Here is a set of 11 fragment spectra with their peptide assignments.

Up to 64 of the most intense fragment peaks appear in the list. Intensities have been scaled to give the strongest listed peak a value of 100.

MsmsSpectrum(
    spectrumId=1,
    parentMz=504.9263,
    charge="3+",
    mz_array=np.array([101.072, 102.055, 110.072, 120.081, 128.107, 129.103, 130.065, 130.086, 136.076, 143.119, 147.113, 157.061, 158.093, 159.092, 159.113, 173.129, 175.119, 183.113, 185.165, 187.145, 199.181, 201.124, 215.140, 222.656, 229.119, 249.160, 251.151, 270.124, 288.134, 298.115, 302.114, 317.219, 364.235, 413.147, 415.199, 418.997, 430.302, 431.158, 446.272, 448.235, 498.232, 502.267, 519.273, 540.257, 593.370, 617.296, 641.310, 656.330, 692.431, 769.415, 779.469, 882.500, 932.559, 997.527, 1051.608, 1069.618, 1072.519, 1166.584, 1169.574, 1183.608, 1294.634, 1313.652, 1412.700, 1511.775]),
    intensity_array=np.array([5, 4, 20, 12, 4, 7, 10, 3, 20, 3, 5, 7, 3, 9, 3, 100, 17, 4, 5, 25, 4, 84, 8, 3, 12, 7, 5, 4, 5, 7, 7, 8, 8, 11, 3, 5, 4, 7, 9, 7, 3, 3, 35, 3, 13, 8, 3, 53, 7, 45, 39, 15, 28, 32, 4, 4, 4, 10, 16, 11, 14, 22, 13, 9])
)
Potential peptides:
  SLEWDILHAC(cam)IR (confident)
Molecular formula: C67H105N19O19S
Bonds covered: 9 of 11
From protein: RING-type E3 ubiquitin transferase (Tb11.02.1690, Q385Z6)
Precursor neutral mass: 1511.757 Da
Labelled peaks: 102.055 = immonium E | 110.072 = immonium H | 158.093 = y1-NH3 | 159.092 = immonium W | 173.129 = a2 | 175.119 = y1 | 183.113 = b2-H2O | 201.124 = b2 | 229.119 = internal-DI | 251.151 = internal-LH | 302.114 = internal-WD | 364.235 = internal-ILH | 413.147 = internal-EWD-H2O | 415.199 = internal-WDI | 431.158 = internal-EWD | 448.235 = y3 | 498.232 = b4-H2O | 519.273 = y4 | 656.330 = y5 | 769.415 = y6 | 882.500 = y7 | 997.527 = y8 | 1166.584 = y9-NH3 | 1183.608 = y9 | 1294.634 = y10-H2O

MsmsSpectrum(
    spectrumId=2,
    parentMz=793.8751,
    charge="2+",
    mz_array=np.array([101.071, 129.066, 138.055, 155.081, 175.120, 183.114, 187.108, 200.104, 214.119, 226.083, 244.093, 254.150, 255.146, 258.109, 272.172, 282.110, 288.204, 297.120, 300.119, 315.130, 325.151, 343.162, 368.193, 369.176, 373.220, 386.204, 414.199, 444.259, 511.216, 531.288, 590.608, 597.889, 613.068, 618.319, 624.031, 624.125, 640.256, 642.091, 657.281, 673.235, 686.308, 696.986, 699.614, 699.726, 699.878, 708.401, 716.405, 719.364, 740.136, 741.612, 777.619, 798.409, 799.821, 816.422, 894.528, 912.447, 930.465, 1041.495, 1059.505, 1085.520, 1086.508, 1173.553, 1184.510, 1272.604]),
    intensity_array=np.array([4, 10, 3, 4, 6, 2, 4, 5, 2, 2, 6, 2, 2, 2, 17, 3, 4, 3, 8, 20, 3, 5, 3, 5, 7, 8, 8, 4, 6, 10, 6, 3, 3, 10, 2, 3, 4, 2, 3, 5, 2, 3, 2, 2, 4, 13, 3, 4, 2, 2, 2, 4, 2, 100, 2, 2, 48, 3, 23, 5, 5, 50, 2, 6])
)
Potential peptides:
  GAADVNENPTSSATPR (confident)
Molecular formula: C63H103N21O27
Bonds covered: 14 of 15
From protein: Flagellar attachment zone protein 1 conserved domain-containing protein (Tb03.27F10.360, Q57WY4)
Precursor neutral mass: 1585.736 Da
Labelled peaks: 101.071 = a2 | 129.066 = b2 | 175.120 = y1 | 200.104 = b3 | 214.119 = internal-VN | 226.083 = internal-NE-H2O | 244.093 = internal-NE | 255.146 = y2-NH3 | 258.109 = internal-AAD | 272.172 = y2 | 297.120 = b4-H2O | 315.130 = b4 | 325.151 = internal-VNE-H2O | 343.162 = internal-VNE | 373.220 = y3 | 386.204 = a5 | 414.199 = b5 | 444.259 = y4 | 511.216 = b6-NH3 | 531.288 = y5 | 618.319 = y6 | 640.256 = b7-NH3 | 657.281 = b7 | 719.364 = y7 | 798.409 = y8-H2O | 816.422 = y8 | 912.447 = y9-H2O | 930.465 = y9 | 1041.495 = y10-H2O | 1059.505 = y10 | 1173.553 = y11 | 1272.604 = y12

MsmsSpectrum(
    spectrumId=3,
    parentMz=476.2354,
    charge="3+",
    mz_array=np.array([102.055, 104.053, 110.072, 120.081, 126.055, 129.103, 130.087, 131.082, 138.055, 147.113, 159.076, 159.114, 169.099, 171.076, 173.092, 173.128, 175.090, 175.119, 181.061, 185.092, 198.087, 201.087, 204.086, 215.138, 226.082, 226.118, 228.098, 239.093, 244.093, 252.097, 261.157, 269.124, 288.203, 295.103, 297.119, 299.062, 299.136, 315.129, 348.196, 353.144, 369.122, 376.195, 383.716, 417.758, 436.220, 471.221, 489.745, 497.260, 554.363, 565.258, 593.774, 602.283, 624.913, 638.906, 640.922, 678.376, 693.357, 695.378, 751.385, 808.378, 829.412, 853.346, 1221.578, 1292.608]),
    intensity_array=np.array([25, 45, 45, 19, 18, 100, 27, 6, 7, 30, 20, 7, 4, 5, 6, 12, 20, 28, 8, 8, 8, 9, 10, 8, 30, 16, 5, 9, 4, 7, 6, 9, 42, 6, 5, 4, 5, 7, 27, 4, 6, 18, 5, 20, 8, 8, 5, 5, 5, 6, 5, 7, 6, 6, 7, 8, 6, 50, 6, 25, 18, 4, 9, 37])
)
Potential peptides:
  ENATTGSAPSHLNK (probable)
Molecular formula: C58H95N19O23
Bonds covered: 6 of 13
From protein: DUF4200 domain-containing protein (Tb11.01.6840, Q381R6)
Precursor neutral mass: 1425.684 Da
Labelled peaks: 102.055 = a1 | 110.072 = immonium H | 129.103 = y1-H2O | 130.087 = y1-NH3 | 131.082 = y2++ | 147.113 = y1 | 226.082 = b2-H2O | 244.093 = b2 | 261.157 = y2 | 297.119 = b3-H2O | 315.129 = b3 | 348.196 = y6++ | 383.716 = y7++ | 497.260 = y10-H2O++ | 695.378 = y6

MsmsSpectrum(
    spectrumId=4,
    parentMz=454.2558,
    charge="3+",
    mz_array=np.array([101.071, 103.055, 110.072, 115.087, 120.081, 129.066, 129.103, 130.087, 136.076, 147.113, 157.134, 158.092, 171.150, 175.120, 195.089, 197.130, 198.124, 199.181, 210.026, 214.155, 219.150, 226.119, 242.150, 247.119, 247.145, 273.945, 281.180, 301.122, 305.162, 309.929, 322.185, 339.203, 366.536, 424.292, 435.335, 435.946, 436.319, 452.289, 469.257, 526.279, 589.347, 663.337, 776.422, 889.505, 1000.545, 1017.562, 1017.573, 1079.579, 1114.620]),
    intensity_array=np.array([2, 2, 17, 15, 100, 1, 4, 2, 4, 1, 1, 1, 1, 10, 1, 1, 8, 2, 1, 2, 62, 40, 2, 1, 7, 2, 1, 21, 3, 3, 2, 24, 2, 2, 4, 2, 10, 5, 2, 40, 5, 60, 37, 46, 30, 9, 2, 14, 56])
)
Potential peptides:
  FVPQLLHGFFR (confident)
Molecular formula: C68H97N17O13
Bonds covered: 9 of 10
From protein: Protein transport protein Sec24A, putative (Tb03.5L5.630, Q580T3)
Precursor neutral mass: 1359.746 Da
Labelled peaks: 101.071 = immonium Q | 110.072 = immonium H | 120.081 = immonium F | 158.092 = y1-NH3 | 175.120 = y1 | 195.089 = internal-HG | 197.130 = internal-VP | 198.124 = internal-PQ-CO | 214.155 = internal-QL-CO | 219.150 = a2 | 226.119 = internal-PQ | 242.150 = internal-QL | 247.145 = b2 | 305.162 = y2-NH3 | 322.185 = y2 | 339.203 = internal-PQL | 452.289 = internal-PQLL | 469.257 = y3 | 526.279 = y4 | 589.347 = internal-PQLLH | 663.337 = y5 | 776.422 = y6 | 889.505 = y7 | 1000.545 = y8-NH3 | 1017.562 = y8 | 1114.620 = y9

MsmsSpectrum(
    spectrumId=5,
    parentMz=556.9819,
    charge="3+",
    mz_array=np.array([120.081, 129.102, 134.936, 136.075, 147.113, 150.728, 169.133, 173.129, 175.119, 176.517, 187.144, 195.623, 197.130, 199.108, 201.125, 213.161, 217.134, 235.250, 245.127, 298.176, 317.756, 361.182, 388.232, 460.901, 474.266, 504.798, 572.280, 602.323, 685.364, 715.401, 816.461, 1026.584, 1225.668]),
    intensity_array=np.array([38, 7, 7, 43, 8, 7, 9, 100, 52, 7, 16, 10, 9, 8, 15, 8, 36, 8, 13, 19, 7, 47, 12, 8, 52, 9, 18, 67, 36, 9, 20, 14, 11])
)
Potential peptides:
  SLPFPTPLTLQLGER (confident)
Molecular formula: C77H125N19O22
Bonds covered: 9 of 14
From protein: SET domain-containing protein (Tb09.211.1620, Q38DZ4)
Precursor neutral mass: 1667.924 Da
Labelled peaks: 120.081 = immonium F | 173.129 = a2 | 175.119 = y1 | 199.108 = internal-PT | 201.125 = b2 | 217.134 = internal-PF-CO | 245.127 = internal-PF | 298.176 = b3 | 361.182 = y3 | 474.266 = y4 | 504.798 = y9-H2O++ | 602.323 = y5 | 715.401 = y6 | 816.461 = y7 | 1026.584 = y9

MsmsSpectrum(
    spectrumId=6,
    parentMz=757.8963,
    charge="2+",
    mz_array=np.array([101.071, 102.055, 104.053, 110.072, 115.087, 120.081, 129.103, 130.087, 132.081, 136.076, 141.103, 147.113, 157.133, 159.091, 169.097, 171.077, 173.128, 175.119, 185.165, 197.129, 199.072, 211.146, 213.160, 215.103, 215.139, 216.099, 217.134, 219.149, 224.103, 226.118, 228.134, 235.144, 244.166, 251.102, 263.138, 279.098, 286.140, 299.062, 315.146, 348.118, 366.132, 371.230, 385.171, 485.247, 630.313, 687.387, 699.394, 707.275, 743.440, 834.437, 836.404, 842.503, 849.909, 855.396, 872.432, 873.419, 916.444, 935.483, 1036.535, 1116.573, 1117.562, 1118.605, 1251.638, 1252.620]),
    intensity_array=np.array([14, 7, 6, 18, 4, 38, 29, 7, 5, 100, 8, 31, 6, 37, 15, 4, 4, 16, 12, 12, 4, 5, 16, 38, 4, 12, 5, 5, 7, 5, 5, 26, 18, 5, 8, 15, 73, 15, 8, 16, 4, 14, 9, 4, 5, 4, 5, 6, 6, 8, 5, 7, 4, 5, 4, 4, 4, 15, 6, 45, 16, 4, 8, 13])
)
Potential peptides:
  VDAIPFNDNVSVPK (probable)
Molecular formula: C68H107N17O22
Bonds covered: 5 of 13
From protein: Uncharacterized protein (Tb10.6k15.1450, Q38A76)
Precursor neutral mass: 1513.778 Da
Labelled peaks: 120.081 = immonium F | 129.103 = y1-H2O | 130.087 = y1-NH3 | 147.113 = y1 | 215.103 = b2 | 244.166 = y2 | 286.140 = b3 | 855.396 = b8-NH3 | 1116.573 = y10

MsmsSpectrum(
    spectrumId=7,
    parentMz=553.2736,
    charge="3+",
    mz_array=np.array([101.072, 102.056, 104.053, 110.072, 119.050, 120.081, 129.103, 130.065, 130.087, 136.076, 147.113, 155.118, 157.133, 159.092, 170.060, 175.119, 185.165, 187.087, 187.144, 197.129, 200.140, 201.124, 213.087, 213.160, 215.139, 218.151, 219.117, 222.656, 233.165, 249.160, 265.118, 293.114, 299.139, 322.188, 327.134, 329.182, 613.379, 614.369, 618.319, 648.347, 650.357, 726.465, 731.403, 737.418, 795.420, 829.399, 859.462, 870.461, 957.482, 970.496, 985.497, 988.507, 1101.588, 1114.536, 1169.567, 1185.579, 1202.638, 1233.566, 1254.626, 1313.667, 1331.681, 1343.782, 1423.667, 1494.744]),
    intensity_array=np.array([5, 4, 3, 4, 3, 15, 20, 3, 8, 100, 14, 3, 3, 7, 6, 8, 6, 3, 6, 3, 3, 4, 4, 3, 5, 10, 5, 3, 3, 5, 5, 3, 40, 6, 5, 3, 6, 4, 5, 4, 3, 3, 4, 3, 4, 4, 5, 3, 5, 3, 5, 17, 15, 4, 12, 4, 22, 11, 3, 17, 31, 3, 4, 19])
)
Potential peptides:
  YYETLEQLRDEAK (confident)
Molecular formula: C73H112N18O26
Bonds covered: 10 of 12
From protein: Microsomal signal peptidase 12 kDa subunit (Tb03.48O8.500, Q582V5)
Precursor neutral mass: 1656.799 Da
Labelled peaks: 101.072 = immonium Q | 102.056 = immonium E | 129.103 = y1-H2O | 130.087 = y1-NH3 | 136.076 = immonium Y | 147.113 = y1 | 187.144 = internal-TL-CO | 197.129 = internal-TL-H2O | 200.140 = y2-H2O | 201.124 = y2-NH3 | 215.139 = internal-TL | 218.151 = y2 | 265.118 = internal-YE-CO | 293.114 = internal-YE | 299.139 = a2 | 327.134 = b2 | 329.182 = y3-H2O | 618.319 = y5 | 731.403 = y6 | 859.462 = y7 | 970.496 = y8-H2O | 988.507 = y8 | 1101.588 = y9 | 1202.638 = y10 | 1313.667 = y11-H2O | 1331.681 = y11 | 1494.744 = y12

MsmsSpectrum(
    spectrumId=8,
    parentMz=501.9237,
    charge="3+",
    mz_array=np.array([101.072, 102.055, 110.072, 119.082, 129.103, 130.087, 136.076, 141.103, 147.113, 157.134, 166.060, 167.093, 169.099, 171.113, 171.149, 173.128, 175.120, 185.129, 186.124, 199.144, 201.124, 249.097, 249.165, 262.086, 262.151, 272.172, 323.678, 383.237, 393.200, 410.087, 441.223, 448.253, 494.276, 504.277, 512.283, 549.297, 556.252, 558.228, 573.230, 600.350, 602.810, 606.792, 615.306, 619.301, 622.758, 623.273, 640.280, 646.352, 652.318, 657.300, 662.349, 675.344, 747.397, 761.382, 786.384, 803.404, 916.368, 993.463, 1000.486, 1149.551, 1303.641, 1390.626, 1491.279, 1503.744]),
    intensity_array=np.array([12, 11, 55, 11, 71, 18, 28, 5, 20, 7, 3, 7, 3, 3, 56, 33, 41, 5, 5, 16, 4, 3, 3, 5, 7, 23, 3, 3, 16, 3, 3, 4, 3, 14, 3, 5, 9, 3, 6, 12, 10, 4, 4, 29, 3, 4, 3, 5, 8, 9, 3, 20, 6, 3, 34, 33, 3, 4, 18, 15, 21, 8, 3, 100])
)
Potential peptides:
  SLHQQYKDTVER (probable)
Molecular formula: C64H102N20O22
Bonds covered: 5 of 11
From protein: Uncharacterized protein (Tb10.70.0910, Q38B06)
Precursor neutral mass: 1502.749 Da
Labelled peaks: 101.072 = immonium Q | 102.055 = immonium E | 110.072 = immonium H | 136.076 = immonium Y | 173.128 = a2 | 175.120 = y1 | 201.124 = b2 | 504.277 = y4 | 619.301 = y5 | 652.318 = y10++ | 747.397 = y6 | 1000.486 = b8 | 1149.551 = y9-NH3 | 1303.641 = y10

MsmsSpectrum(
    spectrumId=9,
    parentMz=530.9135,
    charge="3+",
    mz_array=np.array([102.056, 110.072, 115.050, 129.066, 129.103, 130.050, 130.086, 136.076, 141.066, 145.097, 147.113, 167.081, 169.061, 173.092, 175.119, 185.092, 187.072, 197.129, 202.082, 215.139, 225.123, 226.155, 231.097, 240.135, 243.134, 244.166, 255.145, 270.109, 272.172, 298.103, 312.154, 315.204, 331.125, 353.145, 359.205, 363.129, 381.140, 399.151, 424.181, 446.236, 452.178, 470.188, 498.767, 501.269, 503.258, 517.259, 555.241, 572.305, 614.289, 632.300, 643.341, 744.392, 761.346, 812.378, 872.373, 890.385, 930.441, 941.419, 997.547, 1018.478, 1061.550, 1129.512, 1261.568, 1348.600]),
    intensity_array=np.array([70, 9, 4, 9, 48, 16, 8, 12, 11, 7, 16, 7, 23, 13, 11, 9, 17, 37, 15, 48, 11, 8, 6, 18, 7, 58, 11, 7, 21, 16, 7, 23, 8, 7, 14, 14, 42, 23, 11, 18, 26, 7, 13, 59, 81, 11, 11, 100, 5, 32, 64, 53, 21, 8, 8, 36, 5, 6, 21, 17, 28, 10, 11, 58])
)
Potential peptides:
  ELSNEKEEEGSSPR (confident)
Molecular formula: C63H103N19O29
Bonds covered: 11 of 13
From protein: C2 domain-containing protein (Tb07.28B13.500, Q57WH0)
Precursor neutral mass: 1589.719 Da
Labelled peaks: 102.056 = a1 | 175.119 = y1 | 215.139 = a2 | 225.123 = b2-H2O | 243.134 = b2 | 255.145 = y2-NH3 | 272.172 = y2 | 312.154 = b3-H2O | 331.125 = internal-SNE | 359.205 = y3 | 446.236 = y4 | 503.258 = y5 | 555.241 = b5-H2O | 614.289 = y6-H2O | 632.300 = y6 | 761.346 = y7 | 812.378 = b7-H2O | 872.373 = y8-H2O | 890.385 = y8 | 941.419 = b8-H2O | 1018.478 = y9 | 1129.512 = y10-H2O | 1261.568 = y11 | 1348.600 = y12

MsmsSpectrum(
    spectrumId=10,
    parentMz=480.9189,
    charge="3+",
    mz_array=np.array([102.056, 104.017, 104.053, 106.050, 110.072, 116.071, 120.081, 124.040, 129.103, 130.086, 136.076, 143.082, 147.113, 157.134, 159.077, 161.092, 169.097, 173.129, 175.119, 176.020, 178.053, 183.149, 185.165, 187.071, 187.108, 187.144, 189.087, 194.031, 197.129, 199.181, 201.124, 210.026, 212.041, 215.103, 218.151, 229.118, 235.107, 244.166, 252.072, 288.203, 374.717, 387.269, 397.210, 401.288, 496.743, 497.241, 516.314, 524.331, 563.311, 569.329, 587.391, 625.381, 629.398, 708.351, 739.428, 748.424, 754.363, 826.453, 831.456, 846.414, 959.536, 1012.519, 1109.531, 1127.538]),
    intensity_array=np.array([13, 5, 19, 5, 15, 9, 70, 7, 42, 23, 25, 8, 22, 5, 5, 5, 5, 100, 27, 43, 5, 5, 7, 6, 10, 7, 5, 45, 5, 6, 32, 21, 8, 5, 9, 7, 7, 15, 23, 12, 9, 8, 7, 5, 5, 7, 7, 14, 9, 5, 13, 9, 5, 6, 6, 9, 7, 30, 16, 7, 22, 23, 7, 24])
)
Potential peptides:
  SILDGESNTHVIR (confident)
Molecular formula: C60H101N19O22
Bonds covered: 10 of 12
From protein: Serine/threonine-protein phosphatase (Tb11.01.8740, Q380Z0)
Precursor neutral mass: 1439.735 Da
Labelled peaks: 102.056 = immonium E | 110.072 = immonium H | 173.129 = a2 | 175.119 = y1 | 201.124 = b2 | 288.203 = y2 | 387.269 = y3 | 524.331 = y4 | 625.381 = y5 | 739.428 = y6 | 826.453 = y7 | 1012.519 = y9 | 1109.531 = y10-H2O | 1127.538 = y10

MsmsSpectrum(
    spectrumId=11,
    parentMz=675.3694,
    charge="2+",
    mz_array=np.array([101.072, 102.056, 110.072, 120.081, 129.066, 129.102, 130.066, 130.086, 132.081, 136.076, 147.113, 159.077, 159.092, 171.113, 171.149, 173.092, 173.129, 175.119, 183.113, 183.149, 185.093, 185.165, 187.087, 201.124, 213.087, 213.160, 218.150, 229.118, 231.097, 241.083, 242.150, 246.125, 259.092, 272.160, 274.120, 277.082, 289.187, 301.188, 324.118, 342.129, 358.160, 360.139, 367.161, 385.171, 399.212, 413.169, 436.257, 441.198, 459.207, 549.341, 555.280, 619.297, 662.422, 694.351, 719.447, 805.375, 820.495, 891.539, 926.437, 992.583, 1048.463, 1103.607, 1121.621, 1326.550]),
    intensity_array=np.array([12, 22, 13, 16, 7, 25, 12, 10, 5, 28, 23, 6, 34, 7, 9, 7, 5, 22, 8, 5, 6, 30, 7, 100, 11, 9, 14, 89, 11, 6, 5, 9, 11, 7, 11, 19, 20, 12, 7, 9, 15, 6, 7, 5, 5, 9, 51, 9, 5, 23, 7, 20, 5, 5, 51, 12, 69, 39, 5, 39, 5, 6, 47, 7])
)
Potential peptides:
  VEETATGLIFAAK (confident)
Molecular formula: C61H100N14O20
Bonds covered: 11 of 12
From protein: non-specific serine/threonine protein kinase (Tb04.24M18.60, Q580Q4)
Precursor neutral mass: 1348.724 Da
Labelled peaks: 102.056 = immonium E | 120.081 = immonium F | 129.102 = y1-H2O | 130.086 = y1-NH3 | 147.113 = y1 | 159.077 = internal-TG | 171.113 = internal-GL | 173.092 = internal-TA | 201.124 = a2 | 213.087 = internal-ET-H2O | 218.150 = y2 | 229.118 = b2 | 231.097 = internal-ET | 241.083 = internal-EE-H2O | 259.092 = internal-EE | 272.160 = y3-NH3 | 289.187 = y3 | 342.129 = internal-EET-H2O | 358.160 = b3 | 360.139 = internal-EET | 436.257 = y4 | 441.198 = b4-H2O | 459.207 = b4 | 549.341 = y5 | 662.422 = y6 | 719.447 = y7 | 820.495 = y8 | 891.539 = y9 | 992.583 = y10 | 1103.607 = y11-H2O | 1121.621 = y11

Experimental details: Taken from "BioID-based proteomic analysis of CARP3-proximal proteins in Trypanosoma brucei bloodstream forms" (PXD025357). The sample was taken from Trypanosoma brucei. Protein digestion was performed with trypsin. The mass spectrometer was Q Exactive. Processing: isotope clusters collapsed and converted to charge 1; other peaks left as measured.